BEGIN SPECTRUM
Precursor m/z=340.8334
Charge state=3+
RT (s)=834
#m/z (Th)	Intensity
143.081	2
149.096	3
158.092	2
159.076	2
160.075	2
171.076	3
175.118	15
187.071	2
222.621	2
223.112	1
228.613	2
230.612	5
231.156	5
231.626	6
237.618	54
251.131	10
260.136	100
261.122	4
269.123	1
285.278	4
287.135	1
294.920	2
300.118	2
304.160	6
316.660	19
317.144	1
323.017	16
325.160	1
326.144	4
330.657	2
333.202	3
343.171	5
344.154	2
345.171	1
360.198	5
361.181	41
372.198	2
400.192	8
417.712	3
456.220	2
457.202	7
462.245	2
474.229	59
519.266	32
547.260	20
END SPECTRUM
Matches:
1. GERGFP[Oxidation]GER (90%)
PTMs: oxidation on P6; Formula: C42H65N15O15; Theoretical neutral mass: 1019.4785 Da; Mass error: -0.1 ppm; Matched intensity: 60%; Backbone bonds with an ion: 7 of 8; Neutral mass: 1019.478 Da; Order not shown by the fragments: G1-E2
Peak identities: 474.229: y(4), 237.618: y(4)²⁺, 361.181: y(3), 519.266: a(5), 547.260: b(5), 175.118: y(1), 400.192: b(4), 457.202: y(4)-NH3, 304.160: y(2), 343.171: b(3), 261.122: internal FP[Oxidation], 326.144: b(3)-NH3, 417.712: y(7)²⁺, 171.076: internal P[Oxidation]G, 372.198: a(4), 300.118: internal P[Oxidation]GE, 344.154: y(3)-NH3, 187.071: b(2), 159.076: a(2), 158.092: y(1)-NH3, 143.081: internal P[Oxidation]G-CO, 228.613: y(4)-H2O²⁺, 456.220: y(4)-H2O, 330.657: b(6)²⁺, 287.135: y(2)-NH3, 325.160: b(3)-H2O

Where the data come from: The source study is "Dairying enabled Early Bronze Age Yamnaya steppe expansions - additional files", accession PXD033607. Conditions of this sample: organism: Homo sapiens; material: dental calculus. The digesting enzyme was trypsin. Instrument: Q Exactive HF (fragmentation by HCD).